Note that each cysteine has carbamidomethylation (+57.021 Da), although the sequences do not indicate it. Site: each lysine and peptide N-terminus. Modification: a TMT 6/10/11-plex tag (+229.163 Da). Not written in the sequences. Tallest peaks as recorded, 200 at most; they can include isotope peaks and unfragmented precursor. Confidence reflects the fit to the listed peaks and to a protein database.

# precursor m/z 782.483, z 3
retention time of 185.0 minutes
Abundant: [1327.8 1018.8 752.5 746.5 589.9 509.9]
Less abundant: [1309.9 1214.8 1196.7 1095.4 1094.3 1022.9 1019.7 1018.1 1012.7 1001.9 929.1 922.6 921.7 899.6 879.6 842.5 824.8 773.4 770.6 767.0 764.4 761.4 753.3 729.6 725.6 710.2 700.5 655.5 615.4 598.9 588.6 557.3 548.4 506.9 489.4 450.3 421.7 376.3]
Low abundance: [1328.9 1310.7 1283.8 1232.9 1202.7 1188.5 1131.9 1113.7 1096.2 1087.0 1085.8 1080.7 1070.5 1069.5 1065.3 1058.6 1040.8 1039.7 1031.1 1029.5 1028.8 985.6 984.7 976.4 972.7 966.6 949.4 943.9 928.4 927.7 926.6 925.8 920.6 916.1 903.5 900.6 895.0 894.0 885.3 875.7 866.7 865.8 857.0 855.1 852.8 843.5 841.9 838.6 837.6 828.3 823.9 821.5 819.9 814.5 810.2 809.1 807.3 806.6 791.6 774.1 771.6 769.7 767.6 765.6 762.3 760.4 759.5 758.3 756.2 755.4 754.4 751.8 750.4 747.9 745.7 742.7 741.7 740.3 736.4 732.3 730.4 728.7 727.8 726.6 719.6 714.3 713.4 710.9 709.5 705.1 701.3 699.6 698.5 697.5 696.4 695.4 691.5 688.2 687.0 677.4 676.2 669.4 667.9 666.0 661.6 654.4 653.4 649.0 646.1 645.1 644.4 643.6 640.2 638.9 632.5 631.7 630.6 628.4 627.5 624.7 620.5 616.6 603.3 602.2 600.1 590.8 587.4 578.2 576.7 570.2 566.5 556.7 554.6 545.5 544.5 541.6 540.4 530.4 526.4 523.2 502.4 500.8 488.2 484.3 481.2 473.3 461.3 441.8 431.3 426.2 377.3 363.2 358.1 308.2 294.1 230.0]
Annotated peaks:
1018.8	y7+
509.9	y7++
752.5	y12++ or b13-H2O++
1327.8	b11+
450.3	b7++
899.6	b7+
506.9	b8++
598.9	b10-H2O++
489.4	y2+
921.7	y6+
655.5	b11-H2O++
588.6	y3+
729.6	b5+
725.6	y4+
1309.9	b11-H2O+
1019.7	y7+ M+1
1012.7	b8+
929.1	b16++
761.4	b13++
842.5	b6+
557.3	b9++
615.4	b4+
376.3	y1+
1214.8	b10+
1131.9	y8+
1113.7	b9+
1232.9	y9+
1328.9	b11+ M+1
502.4	b3+
809.1	y13++
1310.7	b11-H2O+ M+1
730.4	b5+ M+1
843.5	b6+ M+1
900.6	b7+ M+1
377.3	y1+ M+1
616.6	b4+ M+1
726.6	y4+ M+1
Rank 1: SNAINIGLTTLPPVHVIK
Confidence in the match: firm
Mods: only the fixed ones
Molecular formula: C102[13C]8H187N25[15N]2O28
Calculated mass: 2344.4248 Da
Bonds covered: 15 of 17
Observed mass: 2344.427 Da
Residues whose order the peaks leave open: S1-A3

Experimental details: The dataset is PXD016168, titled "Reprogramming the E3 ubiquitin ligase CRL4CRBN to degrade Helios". Sample species: Homo sapiens. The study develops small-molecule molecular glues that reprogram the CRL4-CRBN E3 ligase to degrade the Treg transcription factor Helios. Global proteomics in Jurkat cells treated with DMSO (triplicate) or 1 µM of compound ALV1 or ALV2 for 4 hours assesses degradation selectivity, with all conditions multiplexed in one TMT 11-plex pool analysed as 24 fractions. Sample conditions: run type: fraction series; strain: Jurkat; material: cells; health: T-cell acute lymphoblastic leukemia cell line; time: 4 hours; tmt channels: vehicle (DMSO) x3, ALV1 1 µM, ALV2 1 µM; fraction: 14. Peptides were produced with trypsin as the protease. The measurements used Orbitrap Fusion Lumos as the mass spectrometer and CID for fragmentation. Fragment m/z values are accurate only to about 0.5.